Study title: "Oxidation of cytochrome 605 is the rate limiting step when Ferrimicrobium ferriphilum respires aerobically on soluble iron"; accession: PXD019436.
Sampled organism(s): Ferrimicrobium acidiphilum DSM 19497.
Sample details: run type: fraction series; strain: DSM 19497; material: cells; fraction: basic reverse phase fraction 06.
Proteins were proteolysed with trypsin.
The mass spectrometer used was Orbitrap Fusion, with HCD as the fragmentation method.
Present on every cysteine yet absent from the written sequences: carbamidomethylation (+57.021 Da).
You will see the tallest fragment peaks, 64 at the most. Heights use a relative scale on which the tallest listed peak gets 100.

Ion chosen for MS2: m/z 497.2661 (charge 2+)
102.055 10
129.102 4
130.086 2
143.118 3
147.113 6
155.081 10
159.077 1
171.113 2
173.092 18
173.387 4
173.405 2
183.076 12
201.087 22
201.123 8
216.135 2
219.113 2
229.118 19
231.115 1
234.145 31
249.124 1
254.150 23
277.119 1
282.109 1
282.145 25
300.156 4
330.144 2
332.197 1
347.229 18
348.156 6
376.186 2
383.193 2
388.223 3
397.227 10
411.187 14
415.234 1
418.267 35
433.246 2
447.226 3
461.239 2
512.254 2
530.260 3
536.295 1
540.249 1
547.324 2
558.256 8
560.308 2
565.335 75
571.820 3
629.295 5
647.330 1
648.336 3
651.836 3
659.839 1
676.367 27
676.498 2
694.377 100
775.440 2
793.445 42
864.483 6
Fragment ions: 147.113: y1 +K, 234.145: y2 +S, 347.229: y3 +L, 418.267: y4 +A, 565.335: y5 +F, 694.377: y6 +E, 793.445: y7 +V, 397.227: y7++, 864.483: y8 +A, 201.087: b2 +EA, 300.156: b3 +V, 129.102: y1-H2O, 130.086: y1-NH3, 216.135: y2-H2O, 201.123: y4-NH3++, 547.324: y5-H2O, 676.367: y6-H2O, 775.440: y7-H2O, 388.223: y7-H2O++, 183.076: b2-H2O, 282.145: b3-H2O, 411.187: b4-H2O, 558.256: b5-H2O, 629.295: b6-H2O, 102.055: a1, 173.092: a2, 143.118: internal-AV-CO, 171.113: internal-AV, 219.113: internal-FA, 229.118: internal-VE, 249.124: internal-EF-CO, 277.119: internal-EF, 330.144: internal-EFA-H2O, 332.197: internal-FAL, 348.156: internal-EFA, 376.186: internal-VEF, 447.226: internal-AVEF, 461.239: internal-EFAL
Top candidate: EAVEFALSK
Chance of being right: 99%
Could also be: none
Elemental formula: C45H72N10O15 | Mass error: -0.2 ppm | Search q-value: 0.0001 | Protein match: Membrane transport protein mmpL8 (mmpL8, A0A0D8FY34) | Organism: Ferrimicrobium acidiphilum | Precursor neutral mass: 992.518 Da